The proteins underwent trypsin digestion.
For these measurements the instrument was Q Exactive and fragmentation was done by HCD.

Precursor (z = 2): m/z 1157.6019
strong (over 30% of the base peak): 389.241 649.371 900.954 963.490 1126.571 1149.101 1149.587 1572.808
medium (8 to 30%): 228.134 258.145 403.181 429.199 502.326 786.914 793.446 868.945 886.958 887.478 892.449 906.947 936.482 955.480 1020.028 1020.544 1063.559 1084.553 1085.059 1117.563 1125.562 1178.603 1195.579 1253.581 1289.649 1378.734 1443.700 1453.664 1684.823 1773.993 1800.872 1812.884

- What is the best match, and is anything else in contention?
  GLEEITVH[+57.0215]NKDEVYQILEK
Match confidence: 0.90

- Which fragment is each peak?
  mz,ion
258.145,y2-H2O+
389.241,y3+
429.199,b4+
502.326,y4+
786.914,y12++
793.446,y6+
886.958,y14++
906.947,b15++
936.482,b8+
963.490,b16++
1020.028,b17++
1063.559,y17-H2O++
1084.553,b18++
1085.059,b18++ isotope
1149.101,precursor-NH3++
1378.734,y11+
1572.808,y12+
1684.823,b14+
1812.884,b15+

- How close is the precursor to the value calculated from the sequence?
  The computed m/z is 1157.5999; the error is therefore +1.7 ppm.